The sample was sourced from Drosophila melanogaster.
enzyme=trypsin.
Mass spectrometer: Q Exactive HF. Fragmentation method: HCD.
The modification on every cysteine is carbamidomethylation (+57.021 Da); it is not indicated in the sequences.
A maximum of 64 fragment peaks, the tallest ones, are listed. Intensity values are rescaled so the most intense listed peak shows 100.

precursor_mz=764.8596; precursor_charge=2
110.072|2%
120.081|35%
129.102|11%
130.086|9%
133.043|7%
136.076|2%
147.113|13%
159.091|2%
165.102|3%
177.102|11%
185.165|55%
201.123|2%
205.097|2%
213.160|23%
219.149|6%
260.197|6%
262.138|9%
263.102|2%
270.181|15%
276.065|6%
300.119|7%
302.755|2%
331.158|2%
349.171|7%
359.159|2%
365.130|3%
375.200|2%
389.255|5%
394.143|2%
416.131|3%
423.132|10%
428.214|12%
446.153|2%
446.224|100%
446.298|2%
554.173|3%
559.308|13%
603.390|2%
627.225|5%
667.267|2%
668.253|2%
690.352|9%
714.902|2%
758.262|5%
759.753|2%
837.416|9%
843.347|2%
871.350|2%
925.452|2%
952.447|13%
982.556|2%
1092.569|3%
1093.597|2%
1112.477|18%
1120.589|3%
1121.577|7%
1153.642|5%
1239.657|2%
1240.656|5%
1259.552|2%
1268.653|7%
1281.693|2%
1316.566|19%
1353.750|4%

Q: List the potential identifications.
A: VLGFCDFMLPSDK (firm)

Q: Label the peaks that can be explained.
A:
imm(F) 120.081
y_1-H2O 129.102
y_1-NH3 130.086
imm(C(cam)) 133.043
y_1 147.113
int. GF-CO 177.102
a_2 185.165
int. GF 205.097
b_2 213.160
y_2 262.138
int. DF 263.102
b_3 270.181
int. CD 276.065
int. PSD 300.119
y_3-H2O 331.158
y_3 349.171
int. GFC 365.130
int. DFM 394.143
int. FCD 423.132
y_4-H2O 428.214
y_4 446.224
int. CDFM 554.173
y_5 559.308
y_6 690.352
y_7 837.416
y_8 952.447
y_9 1112.477
y_10 1259.552
y_11 1316.566